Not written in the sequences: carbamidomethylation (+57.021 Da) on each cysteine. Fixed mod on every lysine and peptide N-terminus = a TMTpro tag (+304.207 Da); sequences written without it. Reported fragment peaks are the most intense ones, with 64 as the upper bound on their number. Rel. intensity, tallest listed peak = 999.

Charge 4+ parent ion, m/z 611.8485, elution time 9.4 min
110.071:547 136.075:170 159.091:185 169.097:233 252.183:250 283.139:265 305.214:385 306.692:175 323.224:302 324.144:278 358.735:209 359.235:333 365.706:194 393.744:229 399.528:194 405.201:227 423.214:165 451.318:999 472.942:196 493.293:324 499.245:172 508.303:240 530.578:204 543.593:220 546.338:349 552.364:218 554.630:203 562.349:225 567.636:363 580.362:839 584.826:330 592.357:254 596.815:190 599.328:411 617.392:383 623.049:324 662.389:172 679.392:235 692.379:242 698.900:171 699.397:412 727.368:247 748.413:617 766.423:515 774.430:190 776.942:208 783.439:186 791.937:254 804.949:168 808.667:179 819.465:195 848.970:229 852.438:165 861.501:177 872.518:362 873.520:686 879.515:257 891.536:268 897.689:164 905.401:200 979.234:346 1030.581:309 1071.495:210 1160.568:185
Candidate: TSVSSLIVWHPANPAEK 0.99
Mods: only the fixed ones
Chemical formula: C99[13C]14H180N24[15N]4O31
Monoisotopic mass: 2443.3720 Da
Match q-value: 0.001
Observed mass: 2443.365 Da
Order taken from the database: T1-S2, I7-H10, P11-A12, P14-A15
Peaks accounted for: 110.07 [imm H]; 159.09 [imm W]; 283.14 [internal PAN]; 305.21 [intact tag]; 423.21 [internal VWH]; 451.32 [y1]; 493.29 [b2]; 562.35 [y2-H2O]; 580.36 [y2]; 592.36 [b3]; 679.39 [b4]; 698.90 [b10-H2O++]; 748.41 [b5-H2O]; 766.42 [b5]; 774.43 [y11-H2O++]; 783.44 [y11++]; 791.94 [b12++]; 848.97 [b13++]; 861.50 [b6-H2O]; 879.52 [b6]; 1030.58 [y7]

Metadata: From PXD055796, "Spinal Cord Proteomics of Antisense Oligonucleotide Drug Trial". Source organism: Homo sapiens. Digestion was done with trypsin. Mass spectrometer: Orbitrap Astral. Fragmentation method: HCD.